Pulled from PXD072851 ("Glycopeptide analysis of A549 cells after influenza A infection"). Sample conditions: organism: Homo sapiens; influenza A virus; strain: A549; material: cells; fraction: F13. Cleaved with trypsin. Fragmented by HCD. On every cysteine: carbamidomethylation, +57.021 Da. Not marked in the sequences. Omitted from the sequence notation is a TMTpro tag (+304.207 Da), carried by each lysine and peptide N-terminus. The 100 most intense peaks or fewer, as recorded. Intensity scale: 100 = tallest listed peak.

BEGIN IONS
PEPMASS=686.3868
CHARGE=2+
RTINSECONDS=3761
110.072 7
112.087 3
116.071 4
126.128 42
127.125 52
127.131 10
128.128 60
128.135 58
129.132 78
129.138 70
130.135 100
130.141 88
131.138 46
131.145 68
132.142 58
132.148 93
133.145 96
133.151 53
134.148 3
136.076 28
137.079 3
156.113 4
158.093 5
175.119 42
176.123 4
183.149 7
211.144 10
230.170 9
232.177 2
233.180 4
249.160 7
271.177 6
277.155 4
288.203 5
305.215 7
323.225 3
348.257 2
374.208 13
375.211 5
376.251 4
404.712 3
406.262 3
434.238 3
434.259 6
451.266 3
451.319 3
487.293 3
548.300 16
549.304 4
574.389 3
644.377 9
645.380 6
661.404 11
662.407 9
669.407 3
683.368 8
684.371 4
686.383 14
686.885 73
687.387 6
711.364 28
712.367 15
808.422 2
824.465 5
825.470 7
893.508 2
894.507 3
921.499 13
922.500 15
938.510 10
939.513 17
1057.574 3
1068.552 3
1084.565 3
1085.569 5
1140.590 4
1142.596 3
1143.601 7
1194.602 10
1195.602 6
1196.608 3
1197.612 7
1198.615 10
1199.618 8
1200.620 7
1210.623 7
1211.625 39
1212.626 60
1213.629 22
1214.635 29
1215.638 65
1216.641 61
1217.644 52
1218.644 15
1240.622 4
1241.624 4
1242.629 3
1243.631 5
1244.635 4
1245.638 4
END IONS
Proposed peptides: {"ENYPLYIR": "very high, 99%"}
Mods: only the fixed ones
Chemical formula: C58[13C]7H99N13[15N]2O17
Precursor mass error: +5.2 ppm
Bond coverage: 7 of 7
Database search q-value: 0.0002
Organism: Homo sapiens
Matched peaks: 130.135: reporter ion, 133.145: reporter ion, 132.148: reporter ion, 130.141: reporter ion, 129.132: reporter ion, 129.138: reporter ion, 131.145: reporter ion, 128.128: reporter ion, 128.135: reporter ion, 132.142: reporter ion, 133.151: reporter ion, 127.125: reporter ion, 131.138: reporter ion, 175.119: y1, 126.128: reporter ion, 136.076: imm(Y), 711.364: b3, 548.300: b2, 712.367: b3 13C, 922.500: b5 13C, 686.383: parent 2+, 921.499: b5, 374.208: int(YPL), 661.404: y5, 127.131: reporter ion, 938.510: y7, 662.407: y5 13C, 644.377: y5-NH3, 683.368: a3, 305.215: cleaved tag, 645.380: y5-NH3 13C, 434.259: b1, 271.177: y2-NH3, 158.093: y1-NH3, 288.203: y2, 824.465: y6, 375.211: int(YPL) 13C, 549.304: b2 13C, 176.123: y1 13C, 684.371: a3 13C, 451.266: y3, 434.238: y3-NH3, 112.087: imm(R-NH3), 137.079: imm(Y) 13C, 487.293: int(PLYI), 1084.565: b6, 134.148: reporter ion, 406.262: a1, 808.422: b4, 893.508: a5